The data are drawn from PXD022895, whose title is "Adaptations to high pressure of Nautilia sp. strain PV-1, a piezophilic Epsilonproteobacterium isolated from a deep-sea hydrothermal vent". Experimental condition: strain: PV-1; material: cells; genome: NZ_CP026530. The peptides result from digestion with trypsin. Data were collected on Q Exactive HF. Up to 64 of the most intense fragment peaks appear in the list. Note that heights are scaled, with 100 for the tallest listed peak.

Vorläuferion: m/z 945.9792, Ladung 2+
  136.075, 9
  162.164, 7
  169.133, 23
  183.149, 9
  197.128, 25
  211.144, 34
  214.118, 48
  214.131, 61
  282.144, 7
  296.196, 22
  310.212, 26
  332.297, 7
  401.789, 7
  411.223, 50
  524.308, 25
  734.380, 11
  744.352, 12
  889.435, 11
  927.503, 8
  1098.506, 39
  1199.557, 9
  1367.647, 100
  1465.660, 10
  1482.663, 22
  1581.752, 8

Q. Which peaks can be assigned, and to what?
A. {"1367.65": "y12", "411.22": "internal PVVD", "1098.51": "y9", "211.14": "b2", "310.21": "b3", "197.13": "internal PV", "524.31": "b5", "169.13": "internal PV-CO", "1482.66": "y13", "296.20": "internal PVV", "744.35": "y6", "889.44": "y16++", "183.15": "a2", "1199.56": "y10", "136.08": "immonium Y", "1581.75": "y14"}

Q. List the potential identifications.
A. IPVVDPATPQEAYDFTK (very strong)

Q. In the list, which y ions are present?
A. y6, y9, y10, y12, y13, y14 and y16.

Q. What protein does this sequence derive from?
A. Indolepyruvate oxidoreductase subunit IorA (NAMH_0992, B9L9T4, Nautilia profundicola), residues 128 to 144.

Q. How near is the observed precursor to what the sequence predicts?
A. Since the calculated m/z is 945.9778, the error works out to +1.5 ppm.

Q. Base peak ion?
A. Ion y12 is the peak at m/z 1367.647: the last 12 residues (PATPQEAYDFTK), charge 1+.